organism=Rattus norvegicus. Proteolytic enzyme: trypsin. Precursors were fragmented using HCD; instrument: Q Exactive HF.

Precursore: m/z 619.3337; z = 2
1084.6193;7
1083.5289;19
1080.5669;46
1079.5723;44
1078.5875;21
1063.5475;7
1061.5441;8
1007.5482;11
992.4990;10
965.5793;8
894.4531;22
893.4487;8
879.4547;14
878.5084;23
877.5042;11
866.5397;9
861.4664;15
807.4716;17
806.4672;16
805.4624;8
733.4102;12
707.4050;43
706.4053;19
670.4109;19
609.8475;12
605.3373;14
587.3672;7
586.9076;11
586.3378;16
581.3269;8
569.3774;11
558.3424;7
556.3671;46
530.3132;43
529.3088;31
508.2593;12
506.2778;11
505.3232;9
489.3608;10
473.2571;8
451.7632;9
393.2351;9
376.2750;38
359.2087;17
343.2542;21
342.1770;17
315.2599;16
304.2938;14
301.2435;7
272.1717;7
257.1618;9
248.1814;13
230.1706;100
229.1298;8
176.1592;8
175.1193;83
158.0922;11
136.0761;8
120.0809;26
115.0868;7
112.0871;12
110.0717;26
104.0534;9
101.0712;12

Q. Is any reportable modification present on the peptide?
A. Yes. On the peptide: a TMT 6/10/11-plex tag on the N-terminus.

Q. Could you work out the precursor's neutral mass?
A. It is 1236.653 Da, since (m/z − 1.00728) × 2 gives that value.

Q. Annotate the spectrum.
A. 175.1193 -> y1, 879.4547 -> y7, 359.2087 -> b1, 473.2571 -> b2, 586.3378 -> b3, 733.4102 -> b4, 861.4664 -> b5, 992.4990 -> b6, 1063.5475 -> b7, 158.0922 -> y1-NH3, 229.1298 -> y2-NH3, 558.3424 -> a3, 101.0712 -> immonium Q, 104.0534 -> immonium M, 112.0871 -> immonium R-NH3, 120.0809 -> immonium F, 230.1706 -> tag ion

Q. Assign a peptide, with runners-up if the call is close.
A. [TMT6plex]-ENIFQMAR
Chance of being right: 0.99

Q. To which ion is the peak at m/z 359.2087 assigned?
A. Ion: b1. m/z: 359.2087. Corresponds to the first residue (E), charge 1+.

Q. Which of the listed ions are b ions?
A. b1, b2, b3, b4, b5, b6 and b7.

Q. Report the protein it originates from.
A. Sorting nexin-27 (Snx27, Q8K4V4), residues 524 to 531.

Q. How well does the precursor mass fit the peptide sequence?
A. The calculated m/z is 619.3317, so the error is +3.3 ppm.